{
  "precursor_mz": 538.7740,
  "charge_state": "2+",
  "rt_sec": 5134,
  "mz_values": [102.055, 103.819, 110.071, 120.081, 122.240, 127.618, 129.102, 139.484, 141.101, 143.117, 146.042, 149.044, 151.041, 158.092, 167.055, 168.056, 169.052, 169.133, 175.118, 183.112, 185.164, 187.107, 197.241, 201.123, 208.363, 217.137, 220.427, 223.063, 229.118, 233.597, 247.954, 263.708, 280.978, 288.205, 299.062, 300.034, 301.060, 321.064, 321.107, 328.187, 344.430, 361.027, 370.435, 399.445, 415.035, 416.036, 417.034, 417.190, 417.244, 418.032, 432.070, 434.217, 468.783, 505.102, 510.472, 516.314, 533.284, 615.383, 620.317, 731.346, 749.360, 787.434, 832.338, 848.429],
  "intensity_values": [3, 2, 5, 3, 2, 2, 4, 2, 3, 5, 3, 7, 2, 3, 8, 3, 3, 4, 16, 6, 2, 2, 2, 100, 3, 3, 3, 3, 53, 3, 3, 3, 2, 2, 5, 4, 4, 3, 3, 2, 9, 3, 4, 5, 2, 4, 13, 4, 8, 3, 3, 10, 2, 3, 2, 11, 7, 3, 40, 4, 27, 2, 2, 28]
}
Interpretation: DLVESVMQR (confidence 99%)
Modifications: none | Monoisotopic mass: 1075.5332 Da | Mass error: +0.2 ppm | Backbone bonds with an ion: 6 of 8 | Protein match: Isoleucine--tRNA ligase (ileS, Q8XA49) | Position in protein: 276-284 | Precursor neutral mass: 1075.533 Da | Residues the ladder does not order: D1-L2, M7-Q8
Explained peaks: 175.12 is y1, 434.22 is y3, 533.28 is y4, 620.32 is y5, 749.36 is y6, 848.43 is y7, 229.12 is b2, 328.19 is b3, 158.09 is y1-NH3, 417.19 is y3-NH3, 731.35 is y6-H2O, 201.12 is a2, 187.11 is int(SV), 102.06 is E immonium
Probable second peptide in the scan: LHVHDENNECGIGDVVEIR (4+, m/z 537.76): 288.21 is y2, 417.24 is y3, 516.31 is y4, 615.38 is y5, 787.43 is y7

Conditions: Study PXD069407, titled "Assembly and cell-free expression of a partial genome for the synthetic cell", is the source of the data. Recorded for this sample: material: cell-free expression reaction (PURE system); time: 16 h at 37 °C; extract: tryptic digest. The proteins underwent trypsin digestion. These spectra were measured on Q Exactive.